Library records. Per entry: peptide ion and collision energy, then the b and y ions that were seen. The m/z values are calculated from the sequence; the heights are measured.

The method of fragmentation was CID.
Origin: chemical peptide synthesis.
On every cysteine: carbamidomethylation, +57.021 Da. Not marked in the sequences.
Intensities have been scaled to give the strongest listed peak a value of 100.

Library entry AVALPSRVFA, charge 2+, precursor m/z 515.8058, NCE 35
171.113 = 6 b2
237.123 = 5 y2
242.150 = 23 b3
338.692 = 7 y6^2+
355.234 = 31 b4
395.235 = 4 y7^2+
397.748 = 2 b8^2+
430.753 = 6 y8^2+
452.287 = 1 b5
471.282 = 21 b9^2+
480.287 = 3 y9^2+
492.293 = 3 y4
579.325 = 1 y5
676.378 = 100 y6
695.420 = 2 b7
789.462 = 7 y7
794.488 = 12 b8
860.499 = 13 y8

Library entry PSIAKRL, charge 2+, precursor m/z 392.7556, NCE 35
132.102 = 1 y1
185.092 = 35 b2
244.171 = 2 y4^2+
288.203 = 14 y2
298.176 = 12 b3
300.713 = 23 y5^2+
327.208 = 28 b6^2+
344.229 = 76 y6^2+
369.213 = 16 b4
416.298 = 32 y3
487.335 = 100 y4
497.308 = 3 b5
600.419 = 84 y5
653.409 = 2 b6
687.451 = 46 y6

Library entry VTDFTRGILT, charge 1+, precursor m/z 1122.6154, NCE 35
559.356 = 2 y5
660.404 = 5 y6
720.367 = 17 b6
777.389 = 3 b7
807.472 = 100 y7
890.473 = 12 b8
922.499 = 8 y8
1003.557 = 45 b9
1023.547 = 1 y9

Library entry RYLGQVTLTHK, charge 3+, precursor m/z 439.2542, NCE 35
147.113 = 4 y1
245.642 = 3 b4^2+
249.655 = 2 y4^2+
284.172 = 5 y2
300.179 = 28 y5^2+
309.672 = 9 b5^2+
320.172 = 3 b2
349.713 = 17 y6^2+
359.206 = 5 b6^2+
385.219 = 28 y3
409.730 = 23 b7^2+
413.743 = 2 y7^2+
433.256 = 45 b3
490.277 = 23 b4
498.303 = 36 y4
498.795 = 12 y9^2+
516.795 = 3 b9^2+
585.325 = 11 b10^2+
599.351 = 100 y5
618.336 = 92 b5
698.420 = 27 y6
717.404 = 28 b6
818.452 = 4 b7
1032.584 = 1 b9